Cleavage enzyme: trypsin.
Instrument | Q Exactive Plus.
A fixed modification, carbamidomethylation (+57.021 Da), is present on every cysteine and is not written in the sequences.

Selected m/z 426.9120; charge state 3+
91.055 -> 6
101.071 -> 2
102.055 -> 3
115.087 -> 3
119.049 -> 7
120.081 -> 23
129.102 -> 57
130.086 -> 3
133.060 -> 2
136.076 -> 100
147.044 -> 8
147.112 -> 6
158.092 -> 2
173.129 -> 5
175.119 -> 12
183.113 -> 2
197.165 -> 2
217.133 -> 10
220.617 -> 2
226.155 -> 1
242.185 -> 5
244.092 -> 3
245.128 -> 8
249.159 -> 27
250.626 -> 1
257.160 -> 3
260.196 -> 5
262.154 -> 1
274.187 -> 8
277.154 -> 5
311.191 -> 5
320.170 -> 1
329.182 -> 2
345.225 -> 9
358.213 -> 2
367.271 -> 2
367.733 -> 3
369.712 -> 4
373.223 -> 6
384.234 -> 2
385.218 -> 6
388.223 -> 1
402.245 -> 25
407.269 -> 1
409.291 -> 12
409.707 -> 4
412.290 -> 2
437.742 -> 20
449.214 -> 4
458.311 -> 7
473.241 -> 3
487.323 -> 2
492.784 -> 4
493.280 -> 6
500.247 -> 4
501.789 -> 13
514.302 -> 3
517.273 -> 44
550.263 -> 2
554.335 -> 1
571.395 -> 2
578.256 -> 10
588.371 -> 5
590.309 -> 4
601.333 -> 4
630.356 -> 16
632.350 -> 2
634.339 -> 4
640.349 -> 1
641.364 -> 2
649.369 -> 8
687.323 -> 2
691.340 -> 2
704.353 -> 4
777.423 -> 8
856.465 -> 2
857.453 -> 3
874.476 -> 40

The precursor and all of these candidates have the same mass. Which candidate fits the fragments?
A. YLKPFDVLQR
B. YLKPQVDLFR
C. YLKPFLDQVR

The peptide is YLKPFLDQVR (C). Count the b and y ions that match: 8 for A, 8 for B and 11 for C.

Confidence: very strong
Annotated peaks:
175.119 → y1
274.187 → y2
402.245 → y3
517.273 → y4
630.356 → y5
777.423 → y6
874.476 → y7
437.742 → y7++
501.789 → y8++
277.154 → b2
649.369 → b5
158.092 → y1-NH3
257.160 → y2-NH3
384.234 → y3-H2O
385.218 → y3-NH3
500.247 → y4-NH3
250.626 → y4-NH3++
856.465 → y7-H2O
857.453 → y7-NH3
492.784 → y8-H2O++
493.280 → y8-NH3++
388.223 → b3-NH3
249.159 → a2
217.133 → PF-CO internal
226.155 → KP internal
242.185 → LK internal
244.092 → DQ internal
245.128 → PF internal
358.213 → PFL internal
373.223 → KPF internal
473.241 → PFLD internal
101.071 → imm. Q
120.081 → imm. F
136.076 → imm. Y